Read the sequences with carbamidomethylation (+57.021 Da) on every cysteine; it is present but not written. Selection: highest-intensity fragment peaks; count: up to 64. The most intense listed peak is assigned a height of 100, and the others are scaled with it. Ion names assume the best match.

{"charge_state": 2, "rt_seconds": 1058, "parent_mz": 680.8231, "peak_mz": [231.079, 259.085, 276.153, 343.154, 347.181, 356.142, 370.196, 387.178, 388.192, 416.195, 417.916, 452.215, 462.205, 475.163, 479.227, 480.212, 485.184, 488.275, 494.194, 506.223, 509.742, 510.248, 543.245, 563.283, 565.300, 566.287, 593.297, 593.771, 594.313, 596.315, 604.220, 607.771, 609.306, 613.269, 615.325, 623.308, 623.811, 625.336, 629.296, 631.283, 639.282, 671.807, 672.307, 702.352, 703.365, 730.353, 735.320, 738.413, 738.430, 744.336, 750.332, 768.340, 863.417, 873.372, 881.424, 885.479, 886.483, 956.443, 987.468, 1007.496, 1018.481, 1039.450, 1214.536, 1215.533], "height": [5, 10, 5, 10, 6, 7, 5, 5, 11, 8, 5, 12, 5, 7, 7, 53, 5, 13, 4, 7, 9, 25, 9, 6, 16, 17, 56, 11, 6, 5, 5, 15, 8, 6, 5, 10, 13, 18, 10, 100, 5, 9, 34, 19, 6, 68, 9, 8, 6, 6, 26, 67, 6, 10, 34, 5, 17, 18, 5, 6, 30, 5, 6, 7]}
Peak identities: 276.153 [y2], 343.154 [b3], 356.142 [int. PEE], 387.178 [y3-H2O], 462.205 [b4-H2O], 480.212 [b4], 485.184 [int. PEEE], 509.742 [y8 2+], 543.245 [b9 2+], 565.300 [a5], 566.287 [y9 2+], 593.297 [b5], 607.771 [b10 2+], 613.269 [y5-H2O], 623.308 [y10 2+], 623.811 [y10 2+ M+1], 631.283 [y5], 671.807 [precursor-H2O 2+], 672.307 [precursor-NH3 2+], 730.353 [b6], 750.332 [y6-H2O], 768.340 [y6], 863.417 [y7-H2O], 881.424 [y7], 956.443 [b8], 1018.481 [y8], 1214.536 [b10], 1215.533 [b10 M+1]
Potential peptides:
  DNIHLHPEEEK, probability 99%
PTMs: none; Chemical formula: C58H89N17O21; Calculated mass: 1359.6419 Da; Error: -7.5 ppm; Share of listed intensity explained: 68%; Cleavages seen: 9 of 10; Measured neutral mass: 1359.632 Da; Order not fixed by the main ion series: P7-E8

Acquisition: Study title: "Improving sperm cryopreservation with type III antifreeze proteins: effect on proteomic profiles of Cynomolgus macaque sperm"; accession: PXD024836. Sample conditions: organism: Macaca fascicularis; material: sperm. Digestion protease: trypsin. Instrument for these spectra: timsTOF Pro.